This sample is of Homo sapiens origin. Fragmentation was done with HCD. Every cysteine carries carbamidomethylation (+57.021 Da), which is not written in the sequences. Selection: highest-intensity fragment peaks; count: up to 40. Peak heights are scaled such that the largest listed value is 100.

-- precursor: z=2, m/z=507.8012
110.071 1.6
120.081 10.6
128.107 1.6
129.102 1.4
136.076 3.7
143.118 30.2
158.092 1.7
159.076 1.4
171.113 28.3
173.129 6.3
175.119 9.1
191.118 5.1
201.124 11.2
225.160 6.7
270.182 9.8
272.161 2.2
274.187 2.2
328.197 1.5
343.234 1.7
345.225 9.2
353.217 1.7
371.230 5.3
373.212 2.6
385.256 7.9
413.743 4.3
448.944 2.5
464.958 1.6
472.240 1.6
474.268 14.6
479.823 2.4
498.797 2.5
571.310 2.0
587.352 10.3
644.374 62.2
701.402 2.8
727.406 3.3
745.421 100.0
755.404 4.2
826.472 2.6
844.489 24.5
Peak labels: 143.118 a2, 158.092 y1-NH3, 159.076 int(TG), 171.113 b2, 173.129 int(VT-CO), 175.119 y1, 201.124 int(VT), 270.182 b3, 272.161 int(TGL), 274.187 y2, 328.197 y3-NH3, 343.234 a4, 345.225 y3, 353.217 b4-H2O, 371.230 b4, 373.212 y7(2+), 413.743 y8-H2O(2+), 474.268 y4, 498.797 precursor-H2O(2+), 587.352 y5, 644.374 y6, 727.406 y7-H2O, 745.421 y7, 826.472 y8-H2O, 844.489 y8
Best candidate: GLVTGLEAVR (secure, 99%)
Modifications: none | Molecular formula: C44H79N13O14 | Calculated mass: 1013.5869 Da | Error: +0.9 ppm | Order not shown by the fragments: G1-L2